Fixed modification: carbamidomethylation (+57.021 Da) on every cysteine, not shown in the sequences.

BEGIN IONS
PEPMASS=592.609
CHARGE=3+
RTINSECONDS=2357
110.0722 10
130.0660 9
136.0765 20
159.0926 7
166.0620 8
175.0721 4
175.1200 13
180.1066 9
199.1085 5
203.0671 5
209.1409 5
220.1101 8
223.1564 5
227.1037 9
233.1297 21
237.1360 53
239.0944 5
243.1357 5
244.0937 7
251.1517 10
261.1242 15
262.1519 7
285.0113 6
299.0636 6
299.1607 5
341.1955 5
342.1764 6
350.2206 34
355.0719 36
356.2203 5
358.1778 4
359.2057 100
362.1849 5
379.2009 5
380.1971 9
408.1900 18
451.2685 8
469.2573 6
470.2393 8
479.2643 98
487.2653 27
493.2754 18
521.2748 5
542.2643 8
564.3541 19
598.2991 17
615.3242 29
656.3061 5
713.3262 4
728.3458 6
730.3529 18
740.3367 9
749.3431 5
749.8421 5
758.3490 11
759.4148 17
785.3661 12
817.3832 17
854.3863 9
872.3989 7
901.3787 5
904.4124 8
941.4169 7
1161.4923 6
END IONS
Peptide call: YPPPSWGSSSDQQPSR
ID confidence: 99%
Modified residues: none | Formula: C77H110N22O27 | Matched intensity: 51% | Bonds covered: 13 of 15 | Protein match: Serine/threonine-protein kinase PAK 5 (PAK5, Q9P286) | Protein positions: 411-426 | Order taken from the database: Y1-P2, P4-S5
What each peak is: 136.0765 Y immonium | 159.0926 W immonium | 175.0721 SS internal | 175.1200 y1 | 180.1066 y3²⁺ | 203.0671 SD internal | 233.1297 a2 | 244.0937 DQ internal | 261.1242 b2 | 262.1519 y2 | 299.1607 y5-H2O²⁺ | 341.1955 y3-H2O | 342.1764 y3-NH3 | 358.1778 b3 | 359.2057 y3 | 379.2009 PPPS internal | 469.2573 y4-H2O | 470.2393 y4-NH3 | 487.2653 y4 | 542.2643 b5 | 598.2991 y5-NH3 | 615.3242 y5 | 713.3262 y6-NH3 | 728.3458 b6 | 730.3529 y6 | 749.3431 y14-H2O²⁺ | 749.8421 y14-NH3²⁺ | 758.3490 y14²⁺ | 785.3661 b7 | 817.3832 y7 | 854.3863 b8-H2O | 872.3989 b8 | 904.4124 y8 | 941.4169 b9-H2O | 1161.4923 b11

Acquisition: Source species: Homo sapiens. Fragmentation method: HCD.